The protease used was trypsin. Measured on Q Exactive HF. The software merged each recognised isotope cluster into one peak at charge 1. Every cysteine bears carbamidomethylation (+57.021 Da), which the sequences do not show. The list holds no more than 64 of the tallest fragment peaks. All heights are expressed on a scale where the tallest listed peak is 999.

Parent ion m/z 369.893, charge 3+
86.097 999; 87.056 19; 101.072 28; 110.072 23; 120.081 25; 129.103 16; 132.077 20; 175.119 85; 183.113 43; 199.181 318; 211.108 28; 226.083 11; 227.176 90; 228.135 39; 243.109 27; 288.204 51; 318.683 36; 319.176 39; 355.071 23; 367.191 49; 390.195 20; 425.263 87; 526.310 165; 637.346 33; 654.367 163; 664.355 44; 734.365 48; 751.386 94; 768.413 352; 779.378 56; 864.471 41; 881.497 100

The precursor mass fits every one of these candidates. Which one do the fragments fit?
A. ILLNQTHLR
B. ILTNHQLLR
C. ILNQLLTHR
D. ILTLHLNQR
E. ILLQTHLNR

A, ILLNQTHLR. b and y ions matched in the spectrum: 8 for A, 4 for B, 4 for C, 3 for D and 4 for E.

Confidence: secure, 99%
Ion assignments:
mz,ion
86.097,imm. L/I
87.056,imm. N
101.072,imm. Q
110.072,imm. H
175.119,y1
199.181,a2
227.176,b2
228.135,internal LN
243.109,internal NQ
288.204,y2
318.683,y5-H2O²⁺
319.176,y5-NH3²⁺
425.263,y3
526.310,y4
637.346,y5-NH3
654.367,y5
751.386,y6-NH3
768.413,y6
864.471,y7-NH3
881.497,y7